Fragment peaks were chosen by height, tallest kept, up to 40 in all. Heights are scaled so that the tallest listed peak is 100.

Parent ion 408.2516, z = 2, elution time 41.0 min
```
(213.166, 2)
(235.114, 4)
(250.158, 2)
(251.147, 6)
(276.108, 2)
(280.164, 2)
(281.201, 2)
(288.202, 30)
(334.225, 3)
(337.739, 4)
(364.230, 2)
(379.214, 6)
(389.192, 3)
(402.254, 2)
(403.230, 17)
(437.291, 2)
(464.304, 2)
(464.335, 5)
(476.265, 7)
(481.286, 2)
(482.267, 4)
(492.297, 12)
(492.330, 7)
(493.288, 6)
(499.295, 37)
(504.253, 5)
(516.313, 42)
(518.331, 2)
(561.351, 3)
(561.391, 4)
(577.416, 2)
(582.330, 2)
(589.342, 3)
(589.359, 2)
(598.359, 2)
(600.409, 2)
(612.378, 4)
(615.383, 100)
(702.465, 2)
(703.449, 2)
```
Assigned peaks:
- 288.202: y2
- 403.230: y3
- 516.313: y4
- 615.383: y5
- 499.295: y4-NH3
- 598.359: y5-NH3
Best hit: SIVLDLR
Certainty: 98%
Modified residues: none
Chemical formula: C36H66N10O11
Precursor error: -3.2 ppm
Share of listed intensity explained: 65%
Measured neutral mass: 814.489 Da
Order not shown by the fragments: S1-I2, L6-R7

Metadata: This sample is of Phocaeicola dorei CL02T00C15 origin. The sample: strain: CL02T00C15; medium: SAB+ broth. Cleavage enzyme: trypsin. Run on timsTOF Pro.